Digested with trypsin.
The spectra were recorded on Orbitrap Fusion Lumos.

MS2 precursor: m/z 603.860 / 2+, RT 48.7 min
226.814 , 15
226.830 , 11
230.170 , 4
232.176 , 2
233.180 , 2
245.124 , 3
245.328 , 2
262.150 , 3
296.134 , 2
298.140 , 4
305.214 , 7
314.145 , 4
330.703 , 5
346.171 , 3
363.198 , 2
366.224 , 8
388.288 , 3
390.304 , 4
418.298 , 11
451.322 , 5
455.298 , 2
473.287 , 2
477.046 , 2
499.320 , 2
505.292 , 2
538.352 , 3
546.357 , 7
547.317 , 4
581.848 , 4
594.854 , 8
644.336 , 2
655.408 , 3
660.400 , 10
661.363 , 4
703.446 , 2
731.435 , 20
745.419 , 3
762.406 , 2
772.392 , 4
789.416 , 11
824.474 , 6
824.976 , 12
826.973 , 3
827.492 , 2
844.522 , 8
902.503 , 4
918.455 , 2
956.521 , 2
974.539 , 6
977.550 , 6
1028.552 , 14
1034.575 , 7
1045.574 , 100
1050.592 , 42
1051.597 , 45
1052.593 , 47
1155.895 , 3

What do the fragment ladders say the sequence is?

At charge 2+, a precursor m/z of 603.860 gives a neutral mass of 1205.705 Da.

Beginning at water plus a proton (19.018), read the y ions from the C-terminus:
y2 262.150: +243.132 = possibly R + S
y3 363.198: +101.048 = T
y5 547.317: +184.119 = possibly A + L/I
y6 661.363: +114.046 = N
y7 789.416: +128.053 = Q
The whole peptide (MH+) lies 417.30 above the last y ion, matching L/I with the terminal +304.21

b series, read from the N-terminus, beginning at a proton (1.007):
b1 418.298: +417.291 = L/I with the terminal +304.21
b2 546.357: +128.059 = Q
b3 660.400: +114.043 = N
b4 731.435: +71.035 = A
b5 844.522: +113.087 = L/I
Interval from the last b ion to the full peptide (MH+ less H2O): 344.18 = an unresolved gap

Combined: [TMTpro]-LQNALT{243.132}. These steps give only the mass of each gap. I and L are not distinguished.

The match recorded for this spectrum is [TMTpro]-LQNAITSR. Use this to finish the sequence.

The gap of 243.132 is SR, calculated 243.133.
Whole peptide: calculated 1205.705 Da, measured 1205.705.

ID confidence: near certain
Peaks accounted for:
- y_2, 262.15
- y_3, 363.20
- y_5, 547.32
- y_6, 661.36
- y_7, 789.42
- b_1, 418.30
- b_2, 546.36
- b_3, 660.40
- b_4, 731.44
- b_5, 844.52
- y_2-NH3, 245.12
- y_3-NH3, 346.17
- y_6-NH3, 644.34
- y_7-NH3, 772.39
- b_5-NH3, 827.49
- a_1, 390.30
- a_4, 703.45
- parent-H2O²⁺, 594.85
- int QNA, 314.15
- whole tag, 305.21